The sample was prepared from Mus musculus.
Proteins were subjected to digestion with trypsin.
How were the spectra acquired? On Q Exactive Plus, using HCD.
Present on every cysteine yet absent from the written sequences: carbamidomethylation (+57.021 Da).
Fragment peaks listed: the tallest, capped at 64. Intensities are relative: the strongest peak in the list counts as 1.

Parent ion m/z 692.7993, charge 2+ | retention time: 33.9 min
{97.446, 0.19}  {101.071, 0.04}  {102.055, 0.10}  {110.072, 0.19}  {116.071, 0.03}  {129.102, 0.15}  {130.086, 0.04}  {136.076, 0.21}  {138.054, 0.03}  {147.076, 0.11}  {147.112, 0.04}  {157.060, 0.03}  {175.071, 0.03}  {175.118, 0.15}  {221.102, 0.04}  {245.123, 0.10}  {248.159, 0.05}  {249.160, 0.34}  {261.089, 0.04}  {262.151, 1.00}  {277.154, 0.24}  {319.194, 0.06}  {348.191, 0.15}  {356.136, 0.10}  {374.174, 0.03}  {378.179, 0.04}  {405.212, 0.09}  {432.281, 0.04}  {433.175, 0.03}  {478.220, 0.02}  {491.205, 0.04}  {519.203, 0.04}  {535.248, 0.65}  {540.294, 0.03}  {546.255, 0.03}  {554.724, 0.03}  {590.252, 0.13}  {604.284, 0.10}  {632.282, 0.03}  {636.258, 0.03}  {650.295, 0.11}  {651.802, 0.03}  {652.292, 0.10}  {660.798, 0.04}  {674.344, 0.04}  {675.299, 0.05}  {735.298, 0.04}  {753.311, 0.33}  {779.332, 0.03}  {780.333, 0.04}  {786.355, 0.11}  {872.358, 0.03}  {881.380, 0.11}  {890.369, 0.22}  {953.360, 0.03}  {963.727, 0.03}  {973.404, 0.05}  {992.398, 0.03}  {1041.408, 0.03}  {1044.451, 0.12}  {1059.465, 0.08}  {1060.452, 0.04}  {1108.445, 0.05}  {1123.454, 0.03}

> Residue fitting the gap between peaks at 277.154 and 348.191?
The step is 71.037; alanine (A) has residue mass 71.037 and matches it.

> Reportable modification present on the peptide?
Yes. Present: oxidation on M4 and dioxidation on W6.

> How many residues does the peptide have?
11 residues.

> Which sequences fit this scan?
{"IYAM(ox)HW(diox)GTDSR": "probable"}

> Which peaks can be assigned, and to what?
y1 (175.118); y2 (262.151); y4 (478.220); y5 (535.248); y6 (753.311); y7 (890.369); y8^2 (519.203); y9 (1108.445); y9^2 (554.724); y10^2 (636.258); b2 (277.154); b3 (348.191); b5 (632.282); b9 (1123.454); y2-NH3 (245.123); y6-H2O (735.298); y7-H2O (872.358); y8-CH4SO (973.404); y9-CH4SO (1044.451); b6-CH4SO (786.355); a2 (249.160); p-CH4SO^2 (660.798); int(HW(diox)) (356.136); immonium H (110.072); immonium Y (136.076)

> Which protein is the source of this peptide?
Guanine nucleotide-binding protein G(I)/G(S)/G(T) subunit beta-2 (Gnb2, P62880), residues 58 to 68; number of other genes with the same peptide: 1.